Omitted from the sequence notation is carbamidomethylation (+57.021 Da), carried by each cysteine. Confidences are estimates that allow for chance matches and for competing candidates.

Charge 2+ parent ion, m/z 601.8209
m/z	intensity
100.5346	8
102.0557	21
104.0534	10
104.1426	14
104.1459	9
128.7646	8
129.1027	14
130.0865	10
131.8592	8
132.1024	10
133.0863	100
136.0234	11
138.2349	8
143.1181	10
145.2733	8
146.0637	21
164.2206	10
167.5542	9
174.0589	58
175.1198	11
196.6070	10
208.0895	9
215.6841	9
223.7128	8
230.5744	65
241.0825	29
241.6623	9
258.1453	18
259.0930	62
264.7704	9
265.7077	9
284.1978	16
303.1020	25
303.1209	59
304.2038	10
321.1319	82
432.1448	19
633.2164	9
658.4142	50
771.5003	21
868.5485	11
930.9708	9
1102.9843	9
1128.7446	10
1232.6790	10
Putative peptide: (ac)-MEEIGILVEK, probability 90%
Mods: acetylation on the N-terminus
Formula: C53H91N11O18S
Theoretical neutral mass: 1201.6264 Da
Explained intensity: 30%
Backbone bonds with an ion: 4 of 9
Protein's organism: Mus musculus
Observed mass: 1201.627 Da
Residues whose order the peaks leave open: G5-K10
Annotation:
* 174.0589 = b1
* 658.4142 = y6
* 303.1020 = b2
* 102.0557 = imm E
* 771.5003 = y7
* 146.0637 = a1
* 432.1448 = b3
* 258.1453 = y2-H2O
* 284.1978 = int(IGI)
* 129.1027 = y1-H2O
* 104.0534 = imm M
* 130.0865 = y1-NH3

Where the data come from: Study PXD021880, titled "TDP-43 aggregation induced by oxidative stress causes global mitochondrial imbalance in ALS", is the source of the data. The specimen is from Mus musculus. Digestion enzyme: trypsin. Instrument used: Q Exactive HF. Fragment m/z values are singly charged equivalents where a charge could be assigned, and as recorded otherwise.